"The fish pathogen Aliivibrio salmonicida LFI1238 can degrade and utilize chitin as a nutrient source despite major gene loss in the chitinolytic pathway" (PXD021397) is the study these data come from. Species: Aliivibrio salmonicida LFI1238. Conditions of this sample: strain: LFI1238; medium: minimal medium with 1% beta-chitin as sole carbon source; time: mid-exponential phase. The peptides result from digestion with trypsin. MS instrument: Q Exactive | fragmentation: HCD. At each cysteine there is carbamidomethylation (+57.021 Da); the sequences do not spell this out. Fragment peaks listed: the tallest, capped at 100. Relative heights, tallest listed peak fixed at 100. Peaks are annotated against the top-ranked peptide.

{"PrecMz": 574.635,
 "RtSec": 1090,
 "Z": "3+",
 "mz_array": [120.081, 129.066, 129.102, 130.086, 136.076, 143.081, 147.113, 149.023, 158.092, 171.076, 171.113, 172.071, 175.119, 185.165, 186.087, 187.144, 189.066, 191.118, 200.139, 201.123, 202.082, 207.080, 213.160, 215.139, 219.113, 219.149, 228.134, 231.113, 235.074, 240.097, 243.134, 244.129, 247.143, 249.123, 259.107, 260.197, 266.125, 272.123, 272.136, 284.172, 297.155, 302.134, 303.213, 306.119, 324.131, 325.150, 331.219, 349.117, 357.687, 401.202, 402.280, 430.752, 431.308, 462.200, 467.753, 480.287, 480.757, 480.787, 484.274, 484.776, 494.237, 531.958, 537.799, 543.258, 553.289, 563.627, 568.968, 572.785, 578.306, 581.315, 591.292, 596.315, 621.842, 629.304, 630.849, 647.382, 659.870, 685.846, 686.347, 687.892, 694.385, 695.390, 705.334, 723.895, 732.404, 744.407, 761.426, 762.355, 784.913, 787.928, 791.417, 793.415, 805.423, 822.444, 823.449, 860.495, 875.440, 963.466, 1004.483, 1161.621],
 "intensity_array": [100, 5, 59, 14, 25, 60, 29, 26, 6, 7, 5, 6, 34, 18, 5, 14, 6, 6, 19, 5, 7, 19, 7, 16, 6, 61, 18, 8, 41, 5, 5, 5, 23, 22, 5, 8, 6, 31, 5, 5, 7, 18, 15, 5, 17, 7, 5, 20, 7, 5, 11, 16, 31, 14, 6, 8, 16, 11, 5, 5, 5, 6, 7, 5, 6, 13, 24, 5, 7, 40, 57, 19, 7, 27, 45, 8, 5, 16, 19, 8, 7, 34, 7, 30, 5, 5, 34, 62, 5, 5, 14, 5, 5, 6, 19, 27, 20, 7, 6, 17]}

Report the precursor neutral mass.
1720.883 Da, which is the difference m/z − 1.00728 multiplied by 3.

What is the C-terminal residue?
Lysine, written K.

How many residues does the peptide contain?
It has 15 residues.

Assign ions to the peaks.
147.113 y1 +K; 303.213 y2 +R; 431.308 y3 +K; 647.382 y5 +TD; 761.426 y6 +N; 860.495 y7 +V; 430.752 y7²⁺; 480.287 y8²⁺ +V; 537.799 y9²⁺ +D; 1161.621 y10 +S; 581.315 y10²⁺; 630.849 y11²⁺ +V; 744.407 y13²⁺ +NL; 787.928 y14²⁺ +S; 235.074 b2 +M[+15.9949]S; 349.117 b3 +N; 462.200 b4 +L; 129.102 y1-H2O; 130.086 y1-NH3; 621.842 y11-H2O²⁺; 171.076 b2-CH4SO; 543.258 b5-H2O; 207.080 a2; 302.134 int VSD; 401.202 int VSDV

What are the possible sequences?
- M[+15.9949]SNLVSDVVNTDKRK [high, 99%]

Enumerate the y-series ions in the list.
y1, y2, y3, y5, y6, y7, y8, y9, y10, y11, y13 and y14.